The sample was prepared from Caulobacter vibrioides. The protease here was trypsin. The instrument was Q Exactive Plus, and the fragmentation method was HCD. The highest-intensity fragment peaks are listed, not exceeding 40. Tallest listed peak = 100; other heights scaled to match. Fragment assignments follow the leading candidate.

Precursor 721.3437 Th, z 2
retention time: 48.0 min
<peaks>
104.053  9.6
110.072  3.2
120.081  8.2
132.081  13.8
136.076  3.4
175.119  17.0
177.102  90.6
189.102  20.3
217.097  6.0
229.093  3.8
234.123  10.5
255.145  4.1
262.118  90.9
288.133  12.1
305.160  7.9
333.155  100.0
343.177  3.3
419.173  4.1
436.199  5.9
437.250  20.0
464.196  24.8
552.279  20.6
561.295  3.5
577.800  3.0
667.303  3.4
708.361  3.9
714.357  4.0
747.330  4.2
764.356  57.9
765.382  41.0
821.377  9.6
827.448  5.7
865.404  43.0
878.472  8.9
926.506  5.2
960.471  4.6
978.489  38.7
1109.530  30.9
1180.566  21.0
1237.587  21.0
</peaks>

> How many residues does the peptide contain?
Number of residues: 12.

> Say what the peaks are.
175.119 y1 +R
437.250 y3 +YV
552.279 y4 +D
667.303 y5 +D
764.356 y6 +P
865.404 y7 +T
978.489 y8 +L
1109.530 y9 +M
1180.566 y10 +A
1237.587 y11 +G
262.118 b2 +(cam)-FG
333.155 b3 +A
464.196 b4 +M
747.330 y6-NH3
960.471 y8-H2O
177.102 a1
234.123 a2
305.160 a3
436.199 a4
104.053 imm M
120.081 imm F
136.076 imm Y

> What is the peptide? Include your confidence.
(cam)-FGAMLTPDDYVR 90%